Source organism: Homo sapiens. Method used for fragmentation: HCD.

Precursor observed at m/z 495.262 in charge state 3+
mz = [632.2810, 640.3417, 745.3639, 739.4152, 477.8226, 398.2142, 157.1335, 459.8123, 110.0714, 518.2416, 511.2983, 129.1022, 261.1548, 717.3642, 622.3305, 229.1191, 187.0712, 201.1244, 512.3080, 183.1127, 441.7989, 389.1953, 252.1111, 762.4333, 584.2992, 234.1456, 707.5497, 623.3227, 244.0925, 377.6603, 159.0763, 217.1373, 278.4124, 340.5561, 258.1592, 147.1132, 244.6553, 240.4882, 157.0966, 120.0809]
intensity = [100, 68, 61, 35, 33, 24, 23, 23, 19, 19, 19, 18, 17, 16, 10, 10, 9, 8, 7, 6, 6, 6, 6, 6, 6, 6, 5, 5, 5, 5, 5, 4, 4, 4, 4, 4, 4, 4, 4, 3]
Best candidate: RTMENLVELHNK
Match confidence: firm
Modifications: none | Matched intensity: 71% | From protein: Tubby-related protein 3 (TULP3, O75386) | Location: 353-364 | Species: Homo sapiens | Neutral mass: 1482.764 Da
Matched peaks: {"b5": 632.2810, "y5": 640.3417, "b6": 745.3639, "y6": 739.4152, "y3": 398.2142, "imm(H)": 110.0714, "b4": 518.2416, "y4": 511.2983, "y1-H2O": 129.1022, "y2": 261.1548, "y5-H2O": 622.3305, "int(VE)": 229.1191, "int(VE-CO)": 201.1244, "b3": 389.1953, "int(HN)": 252.1111, "y5-NH3": 623.3227, "int(EN)": 244.0925, "b2": 258.1592, "y1": 147.1132}